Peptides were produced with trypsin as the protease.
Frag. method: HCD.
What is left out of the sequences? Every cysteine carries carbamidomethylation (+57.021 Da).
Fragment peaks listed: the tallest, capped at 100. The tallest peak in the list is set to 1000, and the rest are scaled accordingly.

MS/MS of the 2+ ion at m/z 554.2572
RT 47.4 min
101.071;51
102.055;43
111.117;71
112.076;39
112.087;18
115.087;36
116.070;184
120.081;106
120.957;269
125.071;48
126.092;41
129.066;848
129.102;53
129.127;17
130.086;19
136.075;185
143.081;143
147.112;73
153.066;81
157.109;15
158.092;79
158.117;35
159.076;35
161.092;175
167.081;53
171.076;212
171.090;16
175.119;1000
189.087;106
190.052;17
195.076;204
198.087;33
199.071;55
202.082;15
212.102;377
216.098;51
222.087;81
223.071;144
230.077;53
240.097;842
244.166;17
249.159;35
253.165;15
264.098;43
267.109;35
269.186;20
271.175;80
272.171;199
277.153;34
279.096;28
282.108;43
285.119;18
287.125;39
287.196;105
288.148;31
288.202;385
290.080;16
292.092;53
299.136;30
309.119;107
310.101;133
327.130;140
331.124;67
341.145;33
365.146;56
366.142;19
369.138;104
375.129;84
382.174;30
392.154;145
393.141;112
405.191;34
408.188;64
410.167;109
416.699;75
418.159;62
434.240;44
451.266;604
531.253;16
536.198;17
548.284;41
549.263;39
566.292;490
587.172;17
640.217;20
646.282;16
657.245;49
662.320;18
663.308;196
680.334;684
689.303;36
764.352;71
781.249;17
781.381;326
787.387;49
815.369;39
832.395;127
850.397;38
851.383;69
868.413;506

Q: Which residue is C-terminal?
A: Arginine, written R.

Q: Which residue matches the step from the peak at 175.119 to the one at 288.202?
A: Difference 113.083, in line with leucine or isoleucine (L/I) (residue mass 113.084).

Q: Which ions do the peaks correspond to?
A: 175.119: y1, 288.202: y2, 451.266: y3, 566.292: y4, 680.334: y5, 781.381: y6, 868.413: y7, 240.097: b2, 327.130: b3, 657.245: b6, 157.109: y1-H2O, 158.092: y1-NH3, 271.175: y2-NH3, 434.240: y3-NH3, 548.284: y4-H2O, 549.263: y4-NH3, 662.320: y5-H2O, 663.308: y5-NH3, 764.352: y6-NH3, 850.397: y7-H2O, 851.383: y7-NH3, 222.087: b2-H2O, 223.071: b2-NH3, 309.119: b3-H2O, 310.101: b3-NH3, 410.167: b4-H2O, 640.217: b6-NH3, 212.102: a2, 299.136: a3, 161.092: int(ST-CO), 171.076: int(ST-H2O), 189.087: int(ST), 198.087: int(QS-H2O), 202.082: int(ND-CO), 216.098: int(QS), 230.077: int(ND), 249.159: int(YI-CO), 277.153: int(YI), 279.096: int(DY), 331.124: int(TND), 393.141: int(NDY), 101.071: imm Q, 112.087: imm R-NH3, 136.075: imm Y

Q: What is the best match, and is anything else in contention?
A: (-17.03)-QQSTNDYIR - 99%

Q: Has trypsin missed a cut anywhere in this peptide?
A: Missed sites: 0.

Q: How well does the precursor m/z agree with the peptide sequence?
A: The theoretical value, m/z 554.2569, yields a relative error of +0.5 ppm.

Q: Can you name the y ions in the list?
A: y1, y2, y3, y4, y5, y6 and y7.